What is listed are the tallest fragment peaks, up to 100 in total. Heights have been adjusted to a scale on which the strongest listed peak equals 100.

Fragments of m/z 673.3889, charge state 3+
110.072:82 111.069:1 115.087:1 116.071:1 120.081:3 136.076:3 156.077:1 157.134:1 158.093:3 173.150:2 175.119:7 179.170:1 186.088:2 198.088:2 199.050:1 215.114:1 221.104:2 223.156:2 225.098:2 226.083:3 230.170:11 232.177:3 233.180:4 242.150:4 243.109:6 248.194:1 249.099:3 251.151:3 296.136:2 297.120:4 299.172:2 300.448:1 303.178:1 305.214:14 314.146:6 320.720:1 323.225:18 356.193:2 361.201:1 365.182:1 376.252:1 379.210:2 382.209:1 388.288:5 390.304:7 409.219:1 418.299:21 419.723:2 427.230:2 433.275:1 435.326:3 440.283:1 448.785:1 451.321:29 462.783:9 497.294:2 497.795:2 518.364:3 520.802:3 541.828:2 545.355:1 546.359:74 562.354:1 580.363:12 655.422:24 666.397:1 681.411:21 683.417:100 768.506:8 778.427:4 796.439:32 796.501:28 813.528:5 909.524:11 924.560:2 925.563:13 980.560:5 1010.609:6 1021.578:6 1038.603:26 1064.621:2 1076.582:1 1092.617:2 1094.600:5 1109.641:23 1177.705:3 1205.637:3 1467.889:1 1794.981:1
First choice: [+304.2071]-IQHIQNAIDTEK[+304.2071] (0.99)
Theoretical neutral mass: 2017.1453 Da; Share of listed intensity explained: 81%; Backbone bonds with an ion: 11 of 11; Species: Homo sapiens; Precursor neutral mass: 2017.145 Da; Cleavage: one end was not made by the enzyme; Order not fixed by the main ion series: none
Assignments:
immonium H: 110.07
int NA-CO: 158.09
int NA: 186.09
int QN-CO: 215.11
int HI-CO: 223.16
int IQ: 242.15
int QN: 243.11
int HI: 251.15
int NAI: 299.17
tag ion: 305.21
int QNA: 314.15
int IQN: 356.19
int QHI: 379.21
a1: 390.30
b1: 418.30
int IQNA: 427.23
y1: 451.32
b5 2+: 462.78
a2: 518.36
b2: 546.36
y2-H2O: 562.35
y2: 580.36
a3: 655.42
b3-NH3: 666.40
y3: 681.41
b3: 683.42
a4: 768.51
y4-H2O: 778.43
y4: 796.44
b4: 796.50
y5: 909.52
b5: 924.56
y6: 980.56
a6: 1010.61
b6-NH3: 1021.58
b6: 1038.60
y7-H2O: 1076.58
b7-NH3: 1092.62
y7: 1094.60
b7: 1109.64
y8-NH3: 1205.64

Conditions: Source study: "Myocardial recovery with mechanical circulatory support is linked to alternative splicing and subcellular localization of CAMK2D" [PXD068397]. Source species: Homo sapiens. The digest was prepared with trypsin. MS/MS acquired on Q Exactive HF-X. Multiply charged fragments may be listed at their singly charged m/z, since the data were charge-deconvoluted.